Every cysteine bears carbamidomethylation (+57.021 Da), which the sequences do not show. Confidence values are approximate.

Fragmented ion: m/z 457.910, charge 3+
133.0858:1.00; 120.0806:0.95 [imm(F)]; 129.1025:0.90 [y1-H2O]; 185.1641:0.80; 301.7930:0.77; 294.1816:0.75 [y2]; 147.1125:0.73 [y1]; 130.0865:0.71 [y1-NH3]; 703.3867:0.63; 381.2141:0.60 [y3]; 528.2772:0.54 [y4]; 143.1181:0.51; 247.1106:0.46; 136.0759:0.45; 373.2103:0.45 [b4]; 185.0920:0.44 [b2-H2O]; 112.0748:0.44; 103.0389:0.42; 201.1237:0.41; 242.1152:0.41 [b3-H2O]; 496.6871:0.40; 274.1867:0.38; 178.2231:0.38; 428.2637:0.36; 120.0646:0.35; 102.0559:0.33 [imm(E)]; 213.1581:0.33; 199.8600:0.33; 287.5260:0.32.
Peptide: TTGIIETQFSFK
Probability correct: 0.90
Modifications: none; Theoretical neutral mass: 1370.7082 Da; Matched intensity: 44%; Cleavages seen: 5 of 11; Order not fixed by the main ion series: T1-I4, I5-Q8

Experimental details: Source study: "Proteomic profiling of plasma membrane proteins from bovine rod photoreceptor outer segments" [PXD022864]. Species listed for the study: Bos taurus and Mus musculus. Proteins were digested with trypsin. Instrument: Q Exactive HF (fragmentation by HCD).